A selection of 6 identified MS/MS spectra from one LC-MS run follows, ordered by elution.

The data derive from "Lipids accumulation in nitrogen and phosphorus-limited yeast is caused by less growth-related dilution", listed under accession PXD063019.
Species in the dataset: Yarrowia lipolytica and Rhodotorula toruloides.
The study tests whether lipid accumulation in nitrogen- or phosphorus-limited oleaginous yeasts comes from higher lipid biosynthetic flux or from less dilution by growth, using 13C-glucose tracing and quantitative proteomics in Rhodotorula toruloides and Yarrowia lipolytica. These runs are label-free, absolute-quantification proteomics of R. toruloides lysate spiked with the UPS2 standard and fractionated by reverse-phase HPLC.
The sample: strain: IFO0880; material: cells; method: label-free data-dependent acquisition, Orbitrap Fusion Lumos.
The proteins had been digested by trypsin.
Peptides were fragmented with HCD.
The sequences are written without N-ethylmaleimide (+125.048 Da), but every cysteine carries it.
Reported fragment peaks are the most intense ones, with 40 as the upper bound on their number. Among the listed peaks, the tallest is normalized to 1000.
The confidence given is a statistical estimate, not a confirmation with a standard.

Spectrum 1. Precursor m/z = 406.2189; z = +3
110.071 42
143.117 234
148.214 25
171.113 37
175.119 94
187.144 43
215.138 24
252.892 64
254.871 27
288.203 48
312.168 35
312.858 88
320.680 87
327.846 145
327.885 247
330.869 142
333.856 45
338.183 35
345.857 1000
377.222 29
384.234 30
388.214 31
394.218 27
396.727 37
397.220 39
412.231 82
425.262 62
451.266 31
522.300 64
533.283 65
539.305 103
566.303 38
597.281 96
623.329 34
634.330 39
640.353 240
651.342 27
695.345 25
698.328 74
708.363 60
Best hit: RAPSPGEALYR
Confidence: strong
PTMs: none
Peak labels:
m/z 175.119: y1
m/z 338.183: y2
m/z 384.234: a4
m/z 394.218: b4-H2O
m/z 412.231: b4
m/z 451.266: y3
m/z 522.300: y4
m/z 566.303: b6
m/z 634.330: y5-NH3
m/z 651.342: y5
m/z 695.345: b7
m/z 708.363: y6

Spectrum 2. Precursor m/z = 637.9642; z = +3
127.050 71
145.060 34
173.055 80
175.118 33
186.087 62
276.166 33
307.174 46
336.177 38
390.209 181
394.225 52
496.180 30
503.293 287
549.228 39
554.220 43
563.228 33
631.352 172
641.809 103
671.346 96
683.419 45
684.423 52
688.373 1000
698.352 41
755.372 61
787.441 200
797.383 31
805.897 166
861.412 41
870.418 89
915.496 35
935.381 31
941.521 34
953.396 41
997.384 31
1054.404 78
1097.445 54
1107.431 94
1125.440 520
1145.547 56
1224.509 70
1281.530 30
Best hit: GDETNIHDDGAVGQINTR
Confidence: very strong
PTMs: none
Peak labels:
m/z 145.060: a2
m/z 173.055: b2
m/z 175.118: y1
m/z 186.087: int(GQ)
m/z 276.166: y2
m/z 307.174: y5-H2O^2+
m/z 336.177: y6-NH3^2+
m/z 390.209: y3
m/z 394.225: y7^2+
m/z 503.293: y4
m/z 554.220: b11-H2O^2+
m/z 563.228: b11^2+
m/z 631.352: y5
m/z 641.809: y12^2+
m/z 671.346: y6-NH3
m/z 688.373: y6
m/z 698.352: y13^2+
m/z 755.372: y14^2+
m/z 787.441: y7
m/z 797.383: y15-NH3^2+
m/z 805.897: y15^2+
m/z 861.412: y16-H2O^2+
m/z 870.418: y16^2+
m/z 915.496: y9
m/z 997.384: b9
m/z 1054.404: b10
m/z 1097.445: a11
m/z 1107.431: b11-H2O
m/z 1125.440: b11
m/z 1145.547: y11
m/z 1224.509: b12
m/z 1281.530: b13

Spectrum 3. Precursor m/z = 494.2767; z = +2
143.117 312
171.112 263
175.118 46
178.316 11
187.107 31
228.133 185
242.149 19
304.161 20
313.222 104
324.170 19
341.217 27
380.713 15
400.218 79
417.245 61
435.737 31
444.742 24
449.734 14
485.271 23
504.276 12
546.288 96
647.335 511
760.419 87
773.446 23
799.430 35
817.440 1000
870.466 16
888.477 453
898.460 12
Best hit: VAGLTELER
Confidence: very strong
PTMs: none
Peak labels:
m/z 143.117: a2
m/z 171.112: b2
m/z 175.118: y1
m/z 228.133: b3
m/z 242.149: int(AGL)
m/z 304.161: y2
m/z 313.222: a4
m/z 324.170: y5^2+
m/z 341.217: b4
m/z 380.713: y6^2+
m/z 400.218: y3-NH3
m/z 417.245: y3
m/z 435.737: y8-H2O^2+
m/z 444.742: y8^2+
m/z 485.271: precursor-H2O^2+
m/z 546.288: y4
m/z 647.335: y5
m/z 760.419: y6
m/z 799.430: y7-H2O
m/z 817.440: y7
m/z 870.466: y8-H2O
m/z 888.477: y8

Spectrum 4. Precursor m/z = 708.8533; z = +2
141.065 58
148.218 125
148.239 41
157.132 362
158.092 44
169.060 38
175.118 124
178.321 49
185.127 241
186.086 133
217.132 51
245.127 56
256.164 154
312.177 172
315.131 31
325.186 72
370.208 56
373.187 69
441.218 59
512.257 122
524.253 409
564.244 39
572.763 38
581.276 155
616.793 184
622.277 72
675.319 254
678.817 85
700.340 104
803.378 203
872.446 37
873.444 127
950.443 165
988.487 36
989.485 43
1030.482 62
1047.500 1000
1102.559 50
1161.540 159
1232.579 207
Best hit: AIANPFQYAEHR
Confidence: very strong
PTMs: none
Peak labels:
m/z 157.132: a2
m/z 158.092: y1-NH3
m/z 175.118: y1
m/z 185.127: b2
m/z 186.086: int(AN)
m/z 217.132: int(PF-CO)
m/z 245.127: int(PF)
m/z 256.164: b3
m/z 312.177: y2
m/z 370.208: b4
m/z 373.187: int(PFQ)
m/z 441.218: y3
m/z 512.257: y4
m/z 524.253: y8^2+
m/z 572.763: y9-NH3^2+
m/z 581.276: y9^2+
m/z 616.793: y10^2+
m/z 675.319: y5
m/z 700.340: precursor-NH3^2+
m/z 803.378: y6
m/z 950.443: y7
m/z 1030.482: y8-NH3
m/z 1047.500: y8
m/z 1161.540: y9
m/z 1232.579: y10

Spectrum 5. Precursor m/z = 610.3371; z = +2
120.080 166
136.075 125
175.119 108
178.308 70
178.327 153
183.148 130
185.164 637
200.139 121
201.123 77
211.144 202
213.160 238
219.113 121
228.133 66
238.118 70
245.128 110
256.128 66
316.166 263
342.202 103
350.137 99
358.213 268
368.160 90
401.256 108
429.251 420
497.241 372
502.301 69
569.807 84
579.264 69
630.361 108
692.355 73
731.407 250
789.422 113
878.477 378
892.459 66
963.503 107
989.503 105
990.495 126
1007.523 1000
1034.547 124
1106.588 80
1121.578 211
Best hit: LVEFTQDVLR
Confidence: very strong
PTMs: none
Peak labels:
m/z 120.080: imm(F)
m/z 175.119: y1
m/z 185.164: a2
m/z 213.160: b2
m/z 342.202: b3
m/z 502.301: y4
m/z 630.361: y5
m/z 731.407: y6
m/z 878.477: y7
m/z 989.503: y8-H2O
m/z 990.495: y8-NH3
m/z 1007.523: y8
m/z 1106.588: y9

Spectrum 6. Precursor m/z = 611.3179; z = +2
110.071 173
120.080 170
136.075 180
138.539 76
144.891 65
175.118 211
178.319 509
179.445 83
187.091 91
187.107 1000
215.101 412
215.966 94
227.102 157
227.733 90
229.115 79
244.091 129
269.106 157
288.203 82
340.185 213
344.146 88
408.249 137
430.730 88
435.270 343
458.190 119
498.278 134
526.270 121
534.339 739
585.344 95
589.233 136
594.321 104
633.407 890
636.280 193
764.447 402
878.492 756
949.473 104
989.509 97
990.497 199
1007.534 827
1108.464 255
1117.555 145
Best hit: DVENMVVFLR
Confidence: very strong
PTMs: none
Peak labels:
m/z 120.080: imm(F)
m/z 175.118: y1
m/z 187.107: a2
m/z 215.101: b2
m/z 244.091: int(EN)
m/z 288.203: y2
m/z 344.146: b3
m/z 435.270: y3
m/z 458.190: b4
m/z 534.339: y4
m/z 589.233: b5
m/z 633.407: y5
m/z 764.447: y6
m/z 878.492: y7
m/z 990.497: y8-NH3
m/z 1007.534: y8